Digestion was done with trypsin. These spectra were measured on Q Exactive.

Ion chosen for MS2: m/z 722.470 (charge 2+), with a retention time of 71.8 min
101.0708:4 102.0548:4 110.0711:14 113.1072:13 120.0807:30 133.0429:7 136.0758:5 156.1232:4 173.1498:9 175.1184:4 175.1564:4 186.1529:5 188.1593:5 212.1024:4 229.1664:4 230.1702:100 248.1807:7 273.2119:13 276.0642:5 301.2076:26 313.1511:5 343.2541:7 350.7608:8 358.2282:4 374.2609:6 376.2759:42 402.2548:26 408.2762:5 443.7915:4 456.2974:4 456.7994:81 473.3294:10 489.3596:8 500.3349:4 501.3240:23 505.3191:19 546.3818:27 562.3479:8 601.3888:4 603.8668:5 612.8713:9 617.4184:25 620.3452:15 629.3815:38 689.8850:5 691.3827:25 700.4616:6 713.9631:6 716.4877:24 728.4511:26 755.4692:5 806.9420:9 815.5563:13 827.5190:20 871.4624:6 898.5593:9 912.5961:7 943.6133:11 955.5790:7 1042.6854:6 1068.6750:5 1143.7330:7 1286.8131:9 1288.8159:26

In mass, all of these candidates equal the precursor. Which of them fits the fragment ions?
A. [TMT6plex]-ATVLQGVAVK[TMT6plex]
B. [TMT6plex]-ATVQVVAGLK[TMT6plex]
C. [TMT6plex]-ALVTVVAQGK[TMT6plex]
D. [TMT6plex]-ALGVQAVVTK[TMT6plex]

Result: B, [TMT6plex]-ATVQVVAGLK[TMT6plex]. The matched b and y ions number 10 for A, 17 for B, 4 for C and 4 for D.

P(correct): 0.99
Identified fragments: 101.0708: Imm-Q, 230.1702: cleaved tag, 273.2119: a1+, 301.2076: b1+, 374.2609: a2+, 376.2759: y1+, 402.2548: b2+, 473.3294: a3+, 489.3596: y2+, 501.3240: b3+, 546.3818: y3+, 601.3888: a4+, 617.4184: y4+, 629.3815: b4+, 713.9631: prec-NH3++, 716.4877: y5+, 728.4511: b5+, 815.5563: y6+, 827.5190: b6+, 898.5593: b7+, 943.6133: y7+, 955.5790: b8+, 1042.6854: y8+, 1143.7330: y9+